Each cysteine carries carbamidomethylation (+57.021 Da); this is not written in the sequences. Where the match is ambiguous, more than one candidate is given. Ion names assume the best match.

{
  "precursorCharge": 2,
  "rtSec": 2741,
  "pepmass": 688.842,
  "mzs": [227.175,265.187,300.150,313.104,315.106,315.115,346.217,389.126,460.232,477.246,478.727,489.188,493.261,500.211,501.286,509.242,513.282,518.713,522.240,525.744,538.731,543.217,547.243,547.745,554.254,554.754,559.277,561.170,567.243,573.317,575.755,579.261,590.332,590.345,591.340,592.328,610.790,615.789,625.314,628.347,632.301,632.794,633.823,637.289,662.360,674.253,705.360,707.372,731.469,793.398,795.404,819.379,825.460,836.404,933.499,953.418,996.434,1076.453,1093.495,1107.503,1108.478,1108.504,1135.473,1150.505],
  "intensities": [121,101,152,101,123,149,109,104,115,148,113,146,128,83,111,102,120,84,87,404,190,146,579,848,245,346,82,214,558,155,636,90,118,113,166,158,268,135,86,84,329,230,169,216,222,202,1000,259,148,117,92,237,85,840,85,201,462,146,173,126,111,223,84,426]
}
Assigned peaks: 227.175 b2, 346.217 y2, 389.126 int PCM, 460.232 y3-NH3, 538.731 y8-NH3++, 547.243 y8++, 567.243 y9-NH3++, 573.317 y4-NH3, 575.755 y9++, 590.345 y4, 632.301 y10++, 705.360 y5, 819.379 y6-NH3, 836.404 y6, 996.434 y7, 1076.453 y8-NH3, 1093.495 y8, 1150.505 y9
Ranked matches:
- LLGPCMDIMK[+43.0058]R	85%
Mods: carbamylation on K10 | Theoretical neutral mass: 1375.6774 Da | Bonds covered: 8 of 10 | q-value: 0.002 | Observed mass: 1375.669 Da | Residues whose order the peaks leave open: I8-M9, K10-R11

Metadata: Recorded for this sample: organism: Macaca fascicularis; material: sperm. Proteolysis: trypsin. Tandem mass spectra were obtained on timsTOF Pro.